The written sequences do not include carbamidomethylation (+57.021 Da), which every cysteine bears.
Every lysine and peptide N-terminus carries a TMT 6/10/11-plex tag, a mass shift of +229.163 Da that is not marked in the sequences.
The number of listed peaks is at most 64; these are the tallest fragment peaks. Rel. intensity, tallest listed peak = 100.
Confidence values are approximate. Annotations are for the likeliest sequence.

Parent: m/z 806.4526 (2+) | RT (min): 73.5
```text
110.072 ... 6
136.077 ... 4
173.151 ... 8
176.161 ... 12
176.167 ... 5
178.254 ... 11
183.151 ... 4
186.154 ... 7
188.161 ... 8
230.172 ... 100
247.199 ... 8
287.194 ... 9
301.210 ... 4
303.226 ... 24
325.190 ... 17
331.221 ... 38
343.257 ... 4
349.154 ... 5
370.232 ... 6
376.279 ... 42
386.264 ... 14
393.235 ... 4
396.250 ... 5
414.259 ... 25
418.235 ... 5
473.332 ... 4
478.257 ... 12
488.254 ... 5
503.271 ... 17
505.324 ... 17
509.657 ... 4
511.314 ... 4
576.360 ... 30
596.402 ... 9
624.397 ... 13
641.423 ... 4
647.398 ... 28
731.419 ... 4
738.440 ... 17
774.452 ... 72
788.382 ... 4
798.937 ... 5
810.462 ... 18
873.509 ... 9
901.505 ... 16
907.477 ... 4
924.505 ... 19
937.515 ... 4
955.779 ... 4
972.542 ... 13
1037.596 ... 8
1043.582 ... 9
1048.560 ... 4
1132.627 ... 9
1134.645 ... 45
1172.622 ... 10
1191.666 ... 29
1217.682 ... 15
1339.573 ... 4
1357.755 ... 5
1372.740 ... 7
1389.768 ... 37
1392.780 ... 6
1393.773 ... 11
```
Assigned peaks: y1 +K (376.279) | y2 +E (505.324) | y3 +A (576.360) | y4 +A (647.398) | y5 +Y (810.462) | y6 +N (924.505) | y7 +L (1037.596) | y8 +P (1134.645) | b1 +T (331.221) | b2 +M[Oxidation] (478.257) | y6-NH3 (907.477) | y9-CH4SO (1217.682) | b2-CH4SO (414.259) | b3-CH4SO (511.314) | b4-CH4SO (624.397) | b5-CH4SO (738.440) | b6-CH4SO (901.505) | b7-CH4SO (972.542) | b8-CH4SO (1043.582) | b9-CH4SO (1172.622) | a1 (303.226) | parent-CH4SO++ (774.452) | internal PLN (325.190) | internal NYA (349.154) | internal PLNY (488.254) | imm(Y) (136.077) | whole tag (230.172)
Best match: TM[Oxidation]PLNYAAEK (99%)
Modifications: oxidation on M2
Elemental formula: C66[13C]8H120N14[15N]2O21S
Calculated monoisotopic mass: 1610.8744 Da
Error: +10.1 ppm
Explained intensity: 67%
Backbone bonds with an ion: 9 of 9
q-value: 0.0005
Species: Desulfitobacterium hafniense
Order taken from the database: none

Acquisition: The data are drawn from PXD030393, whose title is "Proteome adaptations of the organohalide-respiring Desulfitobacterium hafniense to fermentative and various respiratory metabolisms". Taxon: Desulfitobacterium hafniense DCB-2. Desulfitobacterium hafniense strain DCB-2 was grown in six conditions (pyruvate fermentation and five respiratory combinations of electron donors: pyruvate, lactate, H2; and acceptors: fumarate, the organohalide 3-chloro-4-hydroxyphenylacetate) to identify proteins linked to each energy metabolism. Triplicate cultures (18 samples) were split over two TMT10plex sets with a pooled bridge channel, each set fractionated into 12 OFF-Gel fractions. Conditions of this sample: strain: DCB-2; material: cells; extract: OFF-Gel peptide fraction; fraction: 05. Digest: trypsin. The peptide ions were fragmented by HCD; the mass spectrometer was Orbitrap Fusion Lumos.